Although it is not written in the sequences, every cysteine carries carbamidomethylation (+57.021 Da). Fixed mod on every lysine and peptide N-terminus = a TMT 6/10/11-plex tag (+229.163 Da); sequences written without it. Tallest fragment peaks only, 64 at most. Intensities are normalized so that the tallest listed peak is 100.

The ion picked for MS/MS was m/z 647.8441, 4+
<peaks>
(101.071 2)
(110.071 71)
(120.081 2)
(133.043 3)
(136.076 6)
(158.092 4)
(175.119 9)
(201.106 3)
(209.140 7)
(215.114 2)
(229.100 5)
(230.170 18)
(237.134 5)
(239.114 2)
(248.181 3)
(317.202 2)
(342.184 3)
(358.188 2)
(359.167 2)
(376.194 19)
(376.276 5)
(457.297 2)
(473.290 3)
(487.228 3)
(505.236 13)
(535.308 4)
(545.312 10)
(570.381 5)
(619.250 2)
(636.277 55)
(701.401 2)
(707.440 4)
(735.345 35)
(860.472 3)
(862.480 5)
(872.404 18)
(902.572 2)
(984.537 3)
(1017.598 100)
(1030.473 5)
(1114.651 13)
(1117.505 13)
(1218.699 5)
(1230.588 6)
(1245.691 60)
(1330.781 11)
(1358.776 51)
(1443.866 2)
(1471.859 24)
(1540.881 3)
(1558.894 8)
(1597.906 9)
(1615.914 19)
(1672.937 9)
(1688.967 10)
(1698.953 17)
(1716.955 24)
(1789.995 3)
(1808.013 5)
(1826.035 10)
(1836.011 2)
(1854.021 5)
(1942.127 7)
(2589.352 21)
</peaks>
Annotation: y1 = 175.119, y4 = 376.194, y5 = 505.236, y6 = 636.277, y7 = 735.345, y8 = 872.404, y9++ = 487.228, y10 = 1030.473, y11 = 1117.505, y12 = 1230.588, b1 = 317.202, b3 = 545.312, b4 = 902.572, b5 = 1017.598, b6 = 1114.651, b7 = 1245.691, b8 = 1358.776, b9 = 1471.859, b10 = 1558.894, b11 = 1615.914, b12 = 1716.955, b13 = 1854.021, y1-NH3 = 158.092, y2-NH3 = 215.114, y4-NH3 = 359.167, y6-NH3 = 619.250, b10-H2O = 1540.881, b11-H2O = 1597.906, b12-H2O = 1698.953, b13-H2O = 1836.011, a8 = 1330.781, a9 = 1443.866, a12 = 1688.967, a13 = 1826.035, int. PM-CO = 201.106, int. HV-CO = 209.140, int. PM = 229.100, int. HV = 237.134, int. TH = 239.114, int. PML = 342.184, int. DK = 473.290, int. LDKD = 701.401, H immonium = 110.071, intact tag = 230.170
Proposed peptide: SLDKDPMLLSGTHVMEGSGR, confident
Modified residues: only the fixed ones; Precursor mass error: -1.2 ppm; Bond coverage: 16 of 19; Protein match: Plasma membrane calcium-transporting ATPase 4 (ATP2B4, P23634); Organism: Homo sapiens; Stretches of unproven order: L2-D3, G17-G19

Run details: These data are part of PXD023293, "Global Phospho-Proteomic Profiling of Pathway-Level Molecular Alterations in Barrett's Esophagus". Organism: Homo sapiens. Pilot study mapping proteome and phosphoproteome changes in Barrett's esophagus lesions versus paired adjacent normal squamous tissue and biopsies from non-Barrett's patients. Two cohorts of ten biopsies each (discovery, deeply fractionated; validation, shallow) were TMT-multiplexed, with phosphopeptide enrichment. Sample details: material: esophageal biopsy; multiplexed: Barrett's esophagus, paired adjacent normal and non-Barrett's control biopsies. The proteins were cleaved with trypsin. The measurements were made on Q Exactive HF-X. The software merged each recognised isotope cluster into one peak at charge 1.